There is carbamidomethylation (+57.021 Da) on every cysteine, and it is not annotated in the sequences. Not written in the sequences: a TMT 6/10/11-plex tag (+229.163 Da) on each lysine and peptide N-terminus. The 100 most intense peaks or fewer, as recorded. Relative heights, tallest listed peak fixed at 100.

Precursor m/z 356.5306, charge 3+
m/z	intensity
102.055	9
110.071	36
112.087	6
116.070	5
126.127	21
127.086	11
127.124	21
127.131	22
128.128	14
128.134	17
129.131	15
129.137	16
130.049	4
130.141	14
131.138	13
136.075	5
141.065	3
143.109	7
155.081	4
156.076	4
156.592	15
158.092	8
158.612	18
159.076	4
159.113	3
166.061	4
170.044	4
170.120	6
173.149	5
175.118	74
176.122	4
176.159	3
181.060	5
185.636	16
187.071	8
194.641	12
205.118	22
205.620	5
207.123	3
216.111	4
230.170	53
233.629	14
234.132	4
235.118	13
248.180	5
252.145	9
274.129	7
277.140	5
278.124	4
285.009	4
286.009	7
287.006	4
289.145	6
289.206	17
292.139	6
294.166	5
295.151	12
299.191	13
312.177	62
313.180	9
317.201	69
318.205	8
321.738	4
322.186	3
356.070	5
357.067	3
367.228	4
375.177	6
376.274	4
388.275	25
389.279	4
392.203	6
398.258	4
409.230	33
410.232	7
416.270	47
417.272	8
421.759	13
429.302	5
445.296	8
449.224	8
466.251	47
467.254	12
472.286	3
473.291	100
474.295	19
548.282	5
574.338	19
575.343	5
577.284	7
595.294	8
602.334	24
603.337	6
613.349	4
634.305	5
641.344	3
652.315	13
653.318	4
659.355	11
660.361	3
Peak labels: [(102.055, "imm. E"), (110.071, "imm. H"), (112.087, "imm. R-NH3"), (126.127, "reporter ion"), (127.086, "internal GP-CO"), (127.124, "reporter ion"), (127.131, "reporter ion"), (128.128, "reporter ion"), (128.134, "reporter ion"), (129.131, "reporter ion"), (129.137, "reporter ion"), (130.141, "reporter ion"), (131.138, "reporter ion"), (155.081, "internal GP"), (156.592, "y(2)^2+"), (158.092, "y(1)-NH3"), (159.076, "internal GE-CO"), (175.118, "y(1)"), (176.122, "y(1) isotope"), (187.071, "internal GE"), (205.118, "y(3)^2+"), (205.620, "y(3)^2+ isotope"), (207.123, "internal PH-CO"), (230.170, "cleaved tag"), (233.629, "y(4)^2+"), (234.132, "y(4)^2+ isotope"), (235.118, "internal PH"), (289.145, "y(5)-H2O^2+"), (289.206, "a(1)"), (292.139, "internal GPH"), (294.166, "y(2)-H2O"), (295.151, "y(2)-NH3"), (312.177, "y(2)"), (313.180, "y(2) isotope"), (317.201, "b(1)"), (318.205, "b(1) isotope"), (388.275, "a(2)"), (389.279, "a(2) isotope"), (392.203, "y(3)-NH3"), (398.258, "b(2)-H2O"), (409.230, "y(3)"), (410.232, "y(3) isotope"), (416.270, "b(2)"), (417.272, "b(2) isotope"), (445.296, "a(3)"), (449.224, "y(4)-NH3"), (466.251, "y(4)"), (467.254, "y(4) isotope"), (473.291, "b(3)"), (474.295, "b(3) isotope"), (574.338, "a(4)"), (575.343, "a(4) isotope"), (577.284, "y(5)-H2O"), (595.294, "y(5)"), (602.334, "b(4)"), (603.337, "b(4) isotope"), (634.305, "y(6)-H2O"), (641.344, "b(5)-H2O"), (652.315, "y(6)"), (653.318, "y(6) isotope"), (659.355, "b(5)"), (660.361, "b(5) isotope")]
Suggested sequence: SVGEGPHR
How sure: 99%
Other possibilities: nothing close
Molecular formula: C42[13C]4H75N14[15N]O14
Monoisotopic mass: 1066.5722 Da
Mass error: -2.1 ppm
Intensity explained: 83%
Backbone bonds with an ion: 7 of 7
Protein: Uncharacterized protein (CTHT_0007650, G0RYR7)
Measured neutral mass: 1066.570 Da
Residues whose order the peaks leave open: none

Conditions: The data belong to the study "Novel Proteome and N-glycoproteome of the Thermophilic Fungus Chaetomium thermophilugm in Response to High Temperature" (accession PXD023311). Species sampled: Thermochaetoides thermophila. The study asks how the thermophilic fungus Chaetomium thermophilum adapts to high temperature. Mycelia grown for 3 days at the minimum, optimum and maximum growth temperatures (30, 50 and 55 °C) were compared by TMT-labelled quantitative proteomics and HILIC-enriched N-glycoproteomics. Sample conditions: strain: CGMCC 3.17990; material: mycelium; medium: CCM medium; time: 3 days growth; temperature: 30, 50 and 55 °C mixed in one TMT set; fraction: 10. Protease used: trypsin. Setup: Q Exactive Plus, HCD.